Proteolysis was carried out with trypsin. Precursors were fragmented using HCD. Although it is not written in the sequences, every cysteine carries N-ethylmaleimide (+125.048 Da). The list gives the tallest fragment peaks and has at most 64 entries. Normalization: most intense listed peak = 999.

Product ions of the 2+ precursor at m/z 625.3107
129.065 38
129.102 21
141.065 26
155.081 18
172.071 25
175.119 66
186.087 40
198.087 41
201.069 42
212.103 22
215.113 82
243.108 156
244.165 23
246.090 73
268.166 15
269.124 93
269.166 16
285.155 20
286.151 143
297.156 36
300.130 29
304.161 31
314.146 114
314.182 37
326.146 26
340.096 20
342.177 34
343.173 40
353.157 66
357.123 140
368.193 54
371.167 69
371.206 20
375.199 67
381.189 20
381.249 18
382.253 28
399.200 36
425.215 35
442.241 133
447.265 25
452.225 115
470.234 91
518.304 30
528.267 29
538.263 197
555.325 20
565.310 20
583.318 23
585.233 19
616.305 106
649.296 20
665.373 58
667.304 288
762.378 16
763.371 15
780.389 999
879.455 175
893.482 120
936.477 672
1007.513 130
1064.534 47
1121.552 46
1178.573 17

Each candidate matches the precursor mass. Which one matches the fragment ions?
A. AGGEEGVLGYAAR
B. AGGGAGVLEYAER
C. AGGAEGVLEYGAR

Answer: B
Matched b and y ions per candidate: 6 for A, 19 for B and 6 for C.

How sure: firm
Marked peaks: 129.065 [b2], 172.071 [GGG internal], 175.119 [y1], 186.087 [b3], 215.113 [a4], 243.108 [b4], 285.155 [GAGV internal], 286.151 [y2-18], 304.161 [y2], 314.146 [b5], 343.173 [a6], 353.157 [b6-18], 371.167 [b6], 375.199 [y3], 442.241 [a7], 452.225 [b7-18], 470.234 [b7], 538.263 [y4], 555.325 [a8], 565.310 [b8-18], 583.318 [b8], 616.305 [prec-18^2+], 649.296 [y5-18], 667.304 [y5], 762.378 [y6-18], 780.389 [y6], 879.455 [y7], 936.477 [y8], 1007.513 [y9], 1064.534 [y10], 1121.552 [y11], 1178.573 [y12]